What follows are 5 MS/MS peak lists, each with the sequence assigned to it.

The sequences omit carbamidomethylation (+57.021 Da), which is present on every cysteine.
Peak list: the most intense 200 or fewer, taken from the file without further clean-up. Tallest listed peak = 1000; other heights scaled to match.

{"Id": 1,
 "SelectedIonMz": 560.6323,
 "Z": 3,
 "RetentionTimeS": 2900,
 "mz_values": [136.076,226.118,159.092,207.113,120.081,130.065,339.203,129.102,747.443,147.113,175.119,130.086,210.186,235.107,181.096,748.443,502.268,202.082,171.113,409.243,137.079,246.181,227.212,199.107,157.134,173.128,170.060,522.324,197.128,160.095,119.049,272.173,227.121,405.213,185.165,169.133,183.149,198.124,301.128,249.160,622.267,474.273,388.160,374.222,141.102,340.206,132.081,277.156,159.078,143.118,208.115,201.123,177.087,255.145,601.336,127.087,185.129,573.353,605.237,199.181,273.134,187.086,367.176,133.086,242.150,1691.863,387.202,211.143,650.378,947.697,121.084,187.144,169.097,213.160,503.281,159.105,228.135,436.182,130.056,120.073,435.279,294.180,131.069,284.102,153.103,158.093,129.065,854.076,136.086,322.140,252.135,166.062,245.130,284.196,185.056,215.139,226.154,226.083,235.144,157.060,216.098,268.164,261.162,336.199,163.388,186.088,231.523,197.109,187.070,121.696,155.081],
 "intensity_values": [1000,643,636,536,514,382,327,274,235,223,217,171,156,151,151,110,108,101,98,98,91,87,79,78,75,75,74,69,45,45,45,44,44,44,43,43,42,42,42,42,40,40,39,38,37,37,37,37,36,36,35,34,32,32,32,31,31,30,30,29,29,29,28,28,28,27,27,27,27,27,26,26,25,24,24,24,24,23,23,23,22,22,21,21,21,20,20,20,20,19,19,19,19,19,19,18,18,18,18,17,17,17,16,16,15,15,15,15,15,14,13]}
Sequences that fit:
* AYSNWPTIPQLYVK - 99%
From protein: Glutaredoxin (grxD, A0ABX6EJC5)
Protein positions: 65-78
Peak labels:
147.113  y1
246.181  y2
409.243  y3
522.324  y4
650.378  y5
747.443  y6
374.222  y6++
235.107  b2
322.140  b3
436.182  b4
622.267  b5
129.102  y1-H2O
130.086  y1-NH3
605.237  b5-NH3
207.113  a2
339.203  internal IPQ
388.160  internal SNW
405.213  internal QLY
502.268  internal PQLY
601.336  internal PQLYV
136.076  Y immonium
159.092  W immonium
137.079  Y immonium isotope
160.095  W immonium isotope
208.115  a2 isotope
340.206  internal IPQ isotope
748.443  y6 isotope

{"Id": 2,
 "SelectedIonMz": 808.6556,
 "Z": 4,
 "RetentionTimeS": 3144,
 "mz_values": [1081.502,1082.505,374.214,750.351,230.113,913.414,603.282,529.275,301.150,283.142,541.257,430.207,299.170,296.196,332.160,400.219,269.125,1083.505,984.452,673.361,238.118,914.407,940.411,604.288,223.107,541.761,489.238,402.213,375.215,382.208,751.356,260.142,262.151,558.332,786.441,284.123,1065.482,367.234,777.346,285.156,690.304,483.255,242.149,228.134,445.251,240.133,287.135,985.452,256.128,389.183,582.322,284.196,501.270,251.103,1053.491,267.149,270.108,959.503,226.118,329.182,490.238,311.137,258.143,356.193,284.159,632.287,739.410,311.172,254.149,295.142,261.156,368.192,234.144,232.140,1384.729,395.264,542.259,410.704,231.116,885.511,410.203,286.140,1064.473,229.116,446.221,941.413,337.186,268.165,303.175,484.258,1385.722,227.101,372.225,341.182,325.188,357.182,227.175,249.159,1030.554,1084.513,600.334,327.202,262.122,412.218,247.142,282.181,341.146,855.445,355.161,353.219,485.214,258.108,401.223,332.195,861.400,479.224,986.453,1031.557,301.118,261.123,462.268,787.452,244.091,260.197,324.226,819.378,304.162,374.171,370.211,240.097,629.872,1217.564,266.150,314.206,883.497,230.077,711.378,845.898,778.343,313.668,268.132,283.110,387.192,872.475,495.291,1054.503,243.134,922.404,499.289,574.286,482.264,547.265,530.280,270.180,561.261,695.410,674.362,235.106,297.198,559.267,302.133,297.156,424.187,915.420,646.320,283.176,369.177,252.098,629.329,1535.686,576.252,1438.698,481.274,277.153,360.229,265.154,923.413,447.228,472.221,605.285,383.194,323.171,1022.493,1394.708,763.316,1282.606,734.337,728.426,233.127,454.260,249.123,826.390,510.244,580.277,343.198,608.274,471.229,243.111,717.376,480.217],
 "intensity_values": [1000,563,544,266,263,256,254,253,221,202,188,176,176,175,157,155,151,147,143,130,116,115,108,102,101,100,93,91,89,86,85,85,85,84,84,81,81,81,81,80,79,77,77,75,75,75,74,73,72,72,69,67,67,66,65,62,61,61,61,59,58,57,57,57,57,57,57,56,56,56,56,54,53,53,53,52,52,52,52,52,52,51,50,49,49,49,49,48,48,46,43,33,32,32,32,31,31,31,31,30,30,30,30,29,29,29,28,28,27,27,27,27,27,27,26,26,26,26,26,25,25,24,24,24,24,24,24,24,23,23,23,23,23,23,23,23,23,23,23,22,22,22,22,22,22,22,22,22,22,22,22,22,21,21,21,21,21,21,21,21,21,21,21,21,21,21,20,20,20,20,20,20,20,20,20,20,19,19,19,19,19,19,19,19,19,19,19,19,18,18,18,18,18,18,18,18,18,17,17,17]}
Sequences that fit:
* M[Oxidation]KETAEAYLGQTVTQAVITVPAYFNDAQR - 90%
From protein: Chaperone protein DnaK (dnaK_1, A0A9W6GRY0)
Protein positions: 123-151
Peak labels:
303.175  y2
374.214  y3
489.238  y4
603.282  y5
750.351  y6
913.414  y7
984.452  y8
1081.502  y9
541.257  y9++
1394.708  y12
777.346  b7
940.411  b8
1053.491  b9
1438.698  b13
357.182  y3-NH3
471.229  y4-H2O
472.221  y4-NH3
1064.473  y9-NH3
341.182  b3-CH4SO
922.404  b8-H2O
861.400  b16-NH3++
268.165  internal VPA
269.125  internal GQT-H2O
283.142  internal TQA-H2O
284.123  internal ETA-H2O
284.196  internal AVI
287.135  internal GQT
296.196  internal VIT-H2O
299.170  internal LGQ
301.150  internal TQA
302.133  internal ETA
311.172  internal QTV-H2O
314.206  internal VIT
329.182  internal QTV
332.160  internal PAY
400.219  internal LGQT
479.224  internal PAYF
297.198  internal VIT-H2O isotope
375.215  y3 isotope
401.223  internal LGQT isotope
490.238  y4 isotope
541.761  y9++ isotope
542.259  y9++ 2nd isotope
604.288  y5 isotope
751.356  y6 isotope
778.343  b7 isotope
923.413  b8-H2O isotope
941.413  b8 isotope
985.452  y8 isotope
986.453  y8 2nd isotope
1054.503  b9 isotope
1082.505  y9 isotope
1083.505  y9 2nd isotope
1084.513  y9 3rd isotope

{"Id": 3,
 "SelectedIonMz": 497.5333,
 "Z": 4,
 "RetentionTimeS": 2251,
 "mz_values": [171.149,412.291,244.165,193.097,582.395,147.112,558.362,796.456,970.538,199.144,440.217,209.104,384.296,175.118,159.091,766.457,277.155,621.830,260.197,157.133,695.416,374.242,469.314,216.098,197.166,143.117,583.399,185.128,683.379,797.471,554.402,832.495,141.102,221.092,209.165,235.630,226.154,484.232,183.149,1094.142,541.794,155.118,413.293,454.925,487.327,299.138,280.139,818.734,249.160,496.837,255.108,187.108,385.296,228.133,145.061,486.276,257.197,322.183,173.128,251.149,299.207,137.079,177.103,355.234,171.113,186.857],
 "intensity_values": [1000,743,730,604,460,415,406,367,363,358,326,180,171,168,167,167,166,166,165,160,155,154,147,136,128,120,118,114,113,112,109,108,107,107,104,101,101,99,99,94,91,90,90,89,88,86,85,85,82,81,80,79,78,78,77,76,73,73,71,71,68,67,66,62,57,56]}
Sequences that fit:
* KVAIIGYGSQGFAHALNLK - 99%
From protein: Ketol-acid reductoisomerase (NADP(+)) (ilvC, A0A9W6GR54)
Protein positions: 18-36
Peak labels:
147.112  y1
260.197  y2
374.242  y3
487.327  y4
244.165  y4++
558.362  y5
695.416  y6
766.457  y7
970.538  y9
621.830  y12++
299.207  b3
412.291  b4
582.395  b6
469.314  y4-H2O
141.102  b3-H2O++
384.296  a4
554.402  a6
280.139  internal AHA
355.234  internal AIIG
385.296  a4 isotope
413.293  b4 isotope
583.399  b6 isotope

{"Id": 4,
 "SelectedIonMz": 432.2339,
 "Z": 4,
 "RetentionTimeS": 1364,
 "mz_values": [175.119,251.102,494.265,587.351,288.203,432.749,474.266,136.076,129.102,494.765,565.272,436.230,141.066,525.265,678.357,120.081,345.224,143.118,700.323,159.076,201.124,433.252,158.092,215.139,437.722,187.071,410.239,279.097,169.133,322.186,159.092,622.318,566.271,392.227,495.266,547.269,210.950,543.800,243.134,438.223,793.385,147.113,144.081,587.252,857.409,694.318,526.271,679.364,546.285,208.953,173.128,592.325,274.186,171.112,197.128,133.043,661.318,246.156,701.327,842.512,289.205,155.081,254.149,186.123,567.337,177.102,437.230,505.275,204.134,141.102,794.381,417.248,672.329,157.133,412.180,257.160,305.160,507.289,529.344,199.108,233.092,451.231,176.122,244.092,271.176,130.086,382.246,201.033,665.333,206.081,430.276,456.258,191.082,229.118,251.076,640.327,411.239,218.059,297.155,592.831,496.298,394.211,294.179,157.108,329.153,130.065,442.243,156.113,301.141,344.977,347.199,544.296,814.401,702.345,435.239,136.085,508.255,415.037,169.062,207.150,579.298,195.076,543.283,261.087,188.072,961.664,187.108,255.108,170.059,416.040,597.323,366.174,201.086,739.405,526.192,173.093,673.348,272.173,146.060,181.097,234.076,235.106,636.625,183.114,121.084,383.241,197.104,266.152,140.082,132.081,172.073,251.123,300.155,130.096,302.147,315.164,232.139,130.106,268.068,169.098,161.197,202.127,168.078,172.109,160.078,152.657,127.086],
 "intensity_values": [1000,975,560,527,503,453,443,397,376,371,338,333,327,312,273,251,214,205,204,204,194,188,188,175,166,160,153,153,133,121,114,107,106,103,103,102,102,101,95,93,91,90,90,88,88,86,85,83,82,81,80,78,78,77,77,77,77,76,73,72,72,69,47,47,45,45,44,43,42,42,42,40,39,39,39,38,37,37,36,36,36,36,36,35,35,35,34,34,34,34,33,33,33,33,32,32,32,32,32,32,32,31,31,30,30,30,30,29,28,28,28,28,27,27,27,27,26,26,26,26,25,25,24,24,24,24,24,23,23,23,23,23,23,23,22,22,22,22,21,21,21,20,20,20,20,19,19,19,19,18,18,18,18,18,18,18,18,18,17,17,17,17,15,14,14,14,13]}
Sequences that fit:
* EGKLDPVIGRDEEIR - 99%
Peak labels:
175.119  y1
288.203  y2
417.248  y3
546.285  y4
661.318  y5
437.722  y7++
494.265  y8++
543.800  y9++
592.325  y10++
187.071  b2
315.164  b3
543.283  b5
640.327  b6
739.405  b7
394.211  b11+++
157.108  y1-H2O
158.092  y1-NH3
271.176  y2-NH3
857.409  y7-NH3
169.062  b2-H2O
297.155  b3-H2O
410.239  b4-H2O
525.265  b5-H2O
622.318  b6-H2O
159.076  a2
442.243  internal IGRD
160.078  a2 isotope
176.122  y1 isotope
289.205  y2 isotope
411.239  b4-H2O isotope
438.223  y7++ isotope
494.765  y8++ isotope
495.266  y8++ 2nd isotope
526.271  b5-H2O isotope
544.296  y9++ isotope
592.831  y10++ isotope

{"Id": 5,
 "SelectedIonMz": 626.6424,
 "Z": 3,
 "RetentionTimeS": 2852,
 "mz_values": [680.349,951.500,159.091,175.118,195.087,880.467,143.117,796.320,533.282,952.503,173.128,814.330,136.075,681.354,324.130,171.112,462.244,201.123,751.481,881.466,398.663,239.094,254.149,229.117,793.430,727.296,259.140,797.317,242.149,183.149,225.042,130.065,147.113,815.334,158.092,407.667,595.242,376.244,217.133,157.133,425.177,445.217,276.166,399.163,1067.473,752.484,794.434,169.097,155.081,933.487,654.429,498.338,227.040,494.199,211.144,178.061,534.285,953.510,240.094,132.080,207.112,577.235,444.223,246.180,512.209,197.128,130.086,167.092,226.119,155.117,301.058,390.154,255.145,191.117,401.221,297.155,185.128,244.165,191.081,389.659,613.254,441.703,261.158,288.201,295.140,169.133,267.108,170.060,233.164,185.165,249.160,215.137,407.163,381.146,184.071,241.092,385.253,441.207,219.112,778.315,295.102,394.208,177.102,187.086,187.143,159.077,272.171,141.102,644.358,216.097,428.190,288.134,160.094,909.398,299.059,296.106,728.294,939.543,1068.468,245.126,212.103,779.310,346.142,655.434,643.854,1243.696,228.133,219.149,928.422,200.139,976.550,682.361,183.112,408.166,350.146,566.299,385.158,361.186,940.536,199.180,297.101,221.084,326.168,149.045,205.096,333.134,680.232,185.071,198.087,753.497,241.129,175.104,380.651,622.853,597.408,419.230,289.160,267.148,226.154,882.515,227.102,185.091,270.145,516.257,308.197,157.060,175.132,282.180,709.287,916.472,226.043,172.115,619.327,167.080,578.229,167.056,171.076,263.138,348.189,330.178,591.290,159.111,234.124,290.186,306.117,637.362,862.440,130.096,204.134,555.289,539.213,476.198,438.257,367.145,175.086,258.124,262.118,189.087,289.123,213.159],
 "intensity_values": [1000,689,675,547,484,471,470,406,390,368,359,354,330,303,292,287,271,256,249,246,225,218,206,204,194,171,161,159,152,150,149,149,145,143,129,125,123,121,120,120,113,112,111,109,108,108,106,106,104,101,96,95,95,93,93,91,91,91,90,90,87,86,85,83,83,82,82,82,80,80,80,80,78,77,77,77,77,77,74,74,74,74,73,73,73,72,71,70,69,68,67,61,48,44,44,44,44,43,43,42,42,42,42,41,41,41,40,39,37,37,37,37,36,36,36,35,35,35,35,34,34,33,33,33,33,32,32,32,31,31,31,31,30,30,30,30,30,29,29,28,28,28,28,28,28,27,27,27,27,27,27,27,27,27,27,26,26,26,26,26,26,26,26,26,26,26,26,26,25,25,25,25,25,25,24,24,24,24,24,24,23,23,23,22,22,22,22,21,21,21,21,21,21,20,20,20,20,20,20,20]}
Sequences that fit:
* GHETSTNSIASIFAWTR - 99%
Peak labels:
175.118  y1
276.166  y2
462.244  y3
533.282  y4
680.349  y5
793.430  y6
880.467  y7
951.500  y8
195.087  b2
324.130  b3
425.177  b4
512.209  b5
613.254  b6
727.296  b7
814.330  b8
407.667  b8++
158.092  y1-NH3
259.140  y2-NH3
445.217  y3-NH3
516.257  y4-NH3
933.487  y8-H2O
306.117  b3-H2O
407.163  b4-H2O
494.199  b5-H2O
595.242  b6-H2O
709.287  b7-H2O
796.320  b8-H2O
398.663  b8-H2O++
909.398  b9-H2O
1067.473  b11-H2O
167.092  a2
157.133  internal IA-CO
159.077  internal AS
171.076  internal TS-H2O
173.128  internal SI-CO
183.112  internal SI-H2O
185.128  internal IA
189.087  internal TS
191.117  internal FA-CO
198.087  internal TN-H2O
201.123  internal SI
216.097  internal TN
219.112  internal FA
233.164  internal IF-CO
258.124  internal AW
261.158  internal IF
267.108  internal HE
288.134  internal WT
330.178  internal SIF-H2O
348.189  internal SIF
419.230  internal ASIF
159.091  W immonium
160.094  W immonium isotope
399.163  b8-H2O++ isotope
408.166  b8++ isotope
534.285  y4 isotope
681.354  y5 isotope
682.361  y5 2nd isotope
728.294  b7 isotope
794.434  y6 isotope
797.317  b8-H2O isotope
815.334  b8 isotope
881.466  y7 isotope
952.503  y8 isotope
953.510  y8 2nd isotope
1068.468  b11-H2O isotope

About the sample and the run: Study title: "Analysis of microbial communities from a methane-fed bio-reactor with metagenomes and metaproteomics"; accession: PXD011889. The proteins underwent trypsin digestion. Peptides were fragmented with HCD and the spectra were recorded on Q Exactive Plus.